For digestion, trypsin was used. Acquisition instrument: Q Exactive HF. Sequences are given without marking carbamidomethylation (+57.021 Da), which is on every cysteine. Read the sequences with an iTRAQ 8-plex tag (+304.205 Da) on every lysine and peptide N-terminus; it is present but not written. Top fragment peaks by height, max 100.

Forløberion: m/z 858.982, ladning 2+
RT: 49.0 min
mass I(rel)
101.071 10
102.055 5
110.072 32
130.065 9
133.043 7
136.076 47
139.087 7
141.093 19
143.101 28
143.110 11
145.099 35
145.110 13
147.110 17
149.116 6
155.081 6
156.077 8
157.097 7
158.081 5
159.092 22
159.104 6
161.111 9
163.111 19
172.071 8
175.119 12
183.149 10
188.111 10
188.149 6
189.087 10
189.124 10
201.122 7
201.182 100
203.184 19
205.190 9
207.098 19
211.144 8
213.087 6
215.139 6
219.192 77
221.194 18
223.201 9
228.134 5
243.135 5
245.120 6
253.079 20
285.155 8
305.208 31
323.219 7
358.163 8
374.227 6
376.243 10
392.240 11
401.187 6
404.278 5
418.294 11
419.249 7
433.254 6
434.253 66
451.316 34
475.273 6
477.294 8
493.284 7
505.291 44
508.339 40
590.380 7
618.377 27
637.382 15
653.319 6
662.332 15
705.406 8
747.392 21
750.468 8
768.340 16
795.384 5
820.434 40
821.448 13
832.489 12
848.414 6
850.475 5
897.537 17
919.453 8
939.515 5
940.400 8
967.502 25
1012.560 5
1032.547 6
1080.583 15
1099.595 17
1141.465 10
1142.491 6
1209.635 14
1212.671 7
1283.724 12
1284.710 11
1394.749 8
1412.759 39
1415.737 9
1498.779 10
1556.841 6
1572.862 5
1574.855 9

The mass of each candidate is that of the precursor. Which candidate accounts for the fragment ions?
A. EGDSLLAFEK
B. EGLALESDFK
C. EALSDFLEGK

C
Match counts for b and y ions: 3 for A, 3 for B and 17 for C.

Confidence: high, 99%
Fragment matches:
Imm-E 102.055
b1 434.253
y1 451.316
a2 477.294
b2 505.291
y2 508.339
a3 590.380
b3 618.377
y3 637.382
b4 705.406
y4 750.468
b5 820.434
prec-NH3++ 850.475
y5 897.537
b6 967.502
y6 1012.560
b7 1080.583
y7 1099.595
b8 1209.635
y8 1212.671
y9 1283.724